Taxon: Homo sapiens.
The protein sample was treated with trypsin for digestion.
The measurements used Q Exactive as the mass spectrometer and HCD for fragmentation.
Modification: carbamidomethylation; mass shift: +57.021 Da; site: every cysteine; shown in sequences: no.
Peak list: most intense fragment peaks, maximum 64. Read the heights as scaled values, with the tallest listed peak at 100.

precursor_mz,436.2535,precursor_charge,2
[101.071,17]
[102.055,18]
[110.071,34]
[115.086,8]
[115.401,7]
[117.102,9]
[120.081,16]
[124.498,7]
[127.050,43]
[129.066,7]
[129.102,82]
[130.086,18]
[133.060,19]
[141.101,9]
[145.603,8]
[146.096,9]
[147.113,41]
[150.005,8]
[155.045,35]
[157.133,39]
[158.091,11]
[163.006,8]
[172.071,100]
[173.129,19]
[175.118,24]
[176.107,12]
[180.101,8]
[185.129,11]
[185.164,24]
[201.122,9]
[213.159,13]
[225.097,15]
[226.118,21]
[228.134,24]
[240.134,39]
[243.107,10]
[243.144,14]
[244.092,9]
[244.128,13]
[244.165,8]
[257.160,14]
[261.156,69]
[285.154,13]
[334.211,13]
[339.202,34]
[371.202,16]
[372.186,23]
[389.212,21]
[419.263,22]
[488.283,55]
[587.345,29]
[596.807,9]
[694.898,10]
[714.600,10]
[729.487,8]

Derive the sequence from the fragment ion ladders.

Precursor at m/z 436.2535 and 2+, hence neutral mass 870.492 Da.

y ions read from the C-terminal end; the starting point is water plus a proton (19.018):
y1 147.113: +128.095 = K
y2 261.156: +114.043 = N
y3 389.212: +128.056 = Q
y4 488.283: +99.071 = V
y5 587.345: +99.062 = V
How far from the last y ion to MH+? 284.15 = a gap, perhaps Q + R

From the N-terminus, the b series, with one proton (1.007) as its origin:
b2 172.071: +171.064 = a gap, perhaps G + N
b3 285.154: +113.083 = L/I

These singly charged ions give only part of the sequence: {171.064}LVVQNK. L is written for L/I.

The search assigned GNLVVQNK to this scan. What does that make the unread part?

171.064: GN, 171.064 by calculation
The whole peptide comes to 870.492 Da, against 870.492 measured.

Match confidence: confident
Matched peaks: y1 +K 147.113 | y2 +N 261.156 | y3 +Q 389.212 | y4 +V 488.283 | y5 +V 587.345 | b2 +GN 172.071 | b3 +L 285.154 | y1-H2O 129.102 | y1-NH3 130.086 | y2-H2O 243.144 | y2-NH3 244.128 | y3-H2O 371.202 | y3-NH3 372.186 | b2-NH3 155.045 | a3 257.160 | immonium Q 101.071